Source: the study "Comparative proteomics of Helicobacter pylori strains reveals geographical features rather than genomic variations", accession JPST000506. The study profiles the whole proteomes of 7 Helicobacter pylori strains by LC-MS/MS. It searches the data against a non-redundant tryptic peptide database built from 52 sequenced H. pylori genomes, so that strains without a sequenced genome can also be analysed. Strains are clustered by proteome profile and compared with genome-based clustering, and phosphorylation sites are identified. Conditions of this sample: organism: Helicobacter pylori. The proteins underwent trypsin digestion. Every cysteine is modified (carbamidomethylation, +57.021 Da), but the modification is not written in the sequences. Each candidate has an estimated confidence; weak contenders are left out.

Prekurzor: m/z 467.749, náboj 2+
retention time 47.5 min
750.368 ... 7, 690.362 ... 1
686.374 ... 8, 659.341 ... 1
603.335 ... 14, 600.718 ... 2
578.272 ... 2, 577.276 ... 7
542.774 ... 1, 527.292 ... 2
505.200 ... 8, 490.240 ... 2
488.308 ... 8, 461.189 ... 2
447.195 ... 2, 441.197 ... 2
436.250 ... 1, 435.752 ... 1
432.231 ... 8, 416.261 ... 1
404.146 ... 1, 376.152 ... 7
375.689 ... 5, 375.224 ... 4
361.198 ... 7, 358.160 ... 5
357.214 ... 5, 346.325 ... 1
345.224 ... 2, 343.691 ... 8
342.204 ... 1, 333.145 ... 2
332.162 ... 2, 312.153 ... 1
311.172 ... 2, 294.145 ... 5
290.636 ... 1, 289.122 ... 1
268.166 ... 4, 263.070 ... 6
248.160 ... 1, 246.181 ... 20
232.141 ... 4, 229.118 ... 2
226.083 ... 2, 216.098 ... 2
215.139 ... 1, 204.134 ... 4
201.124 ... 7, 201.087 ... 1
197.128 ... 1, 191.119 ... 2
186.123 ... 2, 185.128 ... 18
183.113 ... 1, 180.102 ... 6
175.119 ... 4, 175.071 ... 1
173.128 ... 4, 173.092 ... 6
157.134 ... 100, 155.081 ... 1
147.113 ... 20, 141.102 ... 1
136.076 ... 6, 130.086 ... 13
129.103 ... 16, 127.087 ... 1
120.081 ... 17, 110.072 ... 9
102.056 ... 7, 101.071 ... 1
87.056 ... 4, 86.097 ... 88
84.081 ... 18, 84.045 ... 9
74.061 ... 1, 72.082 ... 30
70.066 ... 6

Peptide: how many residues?
It has 8 residues.

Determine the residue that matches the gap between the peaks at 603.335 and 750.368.
The match is methionine (M) with oxidation: gap 147.033, residue mass 147.035.

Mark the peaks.
147.113 -> y1 +K, 246.181 -> y2 +V, 375.224 -> y3 +E, 488.308 -> y4 +L, 603.335 -> y5 +D, 750.368 -> y6 +M[Oxidation], 375.689 -> y6^2, 432.231 -> y7^2 +L, 185.128 -> b2 +AL, 332.162 -> b3 +M[Oxidation], 447.195 -> b4 +D, 129.103 -> y1-H2O, 130.086 -> y1-NH3, 357.214 -> y3-H2O, 686.374 -> y6-CH4SO, 343.691 -> y6-CH4SO^2, 268.166 -> b3-CH4SO, 157.134 -> a2, 435.752 -> precursor-CH4SO^2, 201.124 -> DL-CO internal, 229.118 -> DL internal, 263.070 -> M[Oxidation]D internal, 342.204 -> LEV internal, 358.160 -> DLE internal, 376.152 -> LM[Oxidation]D internal, 505.200 -> M[Oxidation]DLE internal, 72.082 -> immonium V, 84.045 -> immonium E-H2O, 84.081 -> immonium K-NH3, 86.097 -> immonium L/I, 102.056 -> immonium E, 436.250 -> precursor-CH4SO^2 isotope

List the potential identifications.
ALM[Oxidation]DLEVK
Reliability: 99%
Lower-ranked matches: n/a

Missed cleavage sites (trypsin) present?
Zero.

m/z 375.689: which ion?
Peak m/z 375.689 -> y6^2: the last 6 residues (MDLEVK), charge 2+.